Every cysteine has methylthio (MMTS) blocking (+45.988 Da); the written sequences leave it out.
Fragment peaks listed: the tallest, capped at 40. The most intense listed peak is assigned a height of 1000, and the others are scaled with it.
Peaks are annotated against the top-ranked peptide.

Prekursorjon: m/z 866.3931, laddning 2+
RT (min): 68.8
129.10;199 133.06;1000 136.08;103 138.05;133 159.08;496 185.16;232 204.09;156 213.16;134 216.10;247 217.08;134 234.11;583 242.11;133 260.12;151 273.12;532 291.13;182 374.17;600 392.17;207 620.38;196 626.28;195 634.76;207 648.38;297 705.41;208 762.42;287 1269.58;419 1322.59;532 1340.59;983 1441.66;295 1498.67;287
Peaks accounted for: 133.06 y1, 159.08 internal-SA, 185.16 a2, 213.16 b2, 216.10 y2-H2O, 217.08 y2-NH3, 234.11 y2, 242.11 internal-GPS, 260.12 internal-SAT, 273.12 y3-H2O, 291.13 y3, 374.17 y4-H2O, 392.17 y4, 626.28 b13-H2O++, 648.38 b6, 705.41 b7, 762.42 b8, 1269.58 b13, 1322.59 b14-H2O, 1340.59 b14, 1441.66 b15, 1498.67 b16
Interpretation: VLGQLHGGPSSCSATGTN (99%)
Mods: only the fixed ones; Monoisotopic mass: 1730.7716 Da; Intensity explained: 89%; Bonds covered: 9 of 17; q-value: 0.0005; Order not fixed by the main ion series: V1-L2, G3-H6, P9-S13

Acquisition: Sample species: Homo sapiens. Experimental condition: strain: HEK293T; material: cells (anti-FLAG immunoprecipitate); treatment: empty vector control; time: 48 h after transfection; extract: glycine eluate, trypsin digest. The digesting enzyme was trypsin. Which instrument and fragmentation? Q Exactive and HCD.